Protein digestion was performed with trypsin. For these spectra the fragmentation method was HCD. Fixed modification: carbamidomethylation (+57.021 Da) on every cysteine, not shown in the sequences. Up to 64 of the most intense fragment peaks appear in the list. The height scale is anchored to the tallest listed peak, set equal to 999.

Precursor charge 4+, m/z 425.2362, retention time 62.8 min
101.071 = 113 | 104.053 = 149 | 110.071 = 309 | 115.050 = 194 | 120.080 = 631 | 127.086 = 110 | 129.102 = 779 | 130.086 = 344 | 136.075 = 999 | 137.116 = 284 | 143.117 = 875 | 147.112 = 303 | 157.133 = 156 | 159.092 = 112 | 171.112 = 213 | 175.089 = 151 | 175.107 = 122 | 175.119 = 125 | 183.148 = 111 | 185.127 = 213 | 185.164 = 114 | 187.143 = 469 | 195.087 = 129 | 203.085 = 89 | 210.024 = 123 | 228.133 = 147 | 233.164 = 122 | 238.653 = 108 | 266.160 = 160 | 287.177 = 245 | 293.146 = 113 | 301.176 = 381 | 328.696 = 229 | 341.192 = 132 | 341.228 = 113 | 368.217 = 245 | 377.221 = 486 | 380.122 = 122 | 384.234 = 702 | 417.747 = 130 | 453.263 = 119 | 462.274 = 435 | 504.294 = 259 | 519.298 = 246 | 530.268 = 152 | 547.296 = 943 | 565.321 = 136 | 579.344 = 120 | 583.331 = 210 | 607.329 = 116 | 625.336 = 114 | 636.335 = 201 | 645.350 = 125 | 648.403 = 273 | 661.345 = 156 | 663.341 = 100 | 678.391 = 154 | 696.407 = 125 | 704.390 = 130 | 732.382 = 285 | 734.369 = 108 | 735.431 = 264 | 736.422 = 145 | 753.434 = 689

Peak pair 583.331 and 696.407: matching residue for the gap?
The gap is 113.076, which matches leucine or isoleucine (L/I), residue mass 113.084.

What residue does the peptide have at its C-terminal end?
Lysine [K].

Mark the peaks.
147.11 y1 | 341.19 y3 | 583.33 y5 | 696.41 y6 | 753.43 y7 | 377.22 y7++ | 462.27 y9++ | 115.05 b1 | 228.13 b2 | 384.23 b3 | 547.30 b4 | 129.10 y1-H2O | 130.09 y1-NH3 | 266.16 y2-H2O | 530.27 b4-NH3 | 104.05 M immonium | 110.07 H immonium | 136.08 Y immonium

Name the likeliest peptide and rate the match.
(+43.01)-ALRYPMAVGLNKGHK
Assignment confidence: 0.99

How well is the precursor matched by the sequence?
Calculation gives m/z 425.2372, hence an error of -2.3 ppm.

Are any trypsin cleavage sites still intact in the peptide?
2 (after R3 and K12).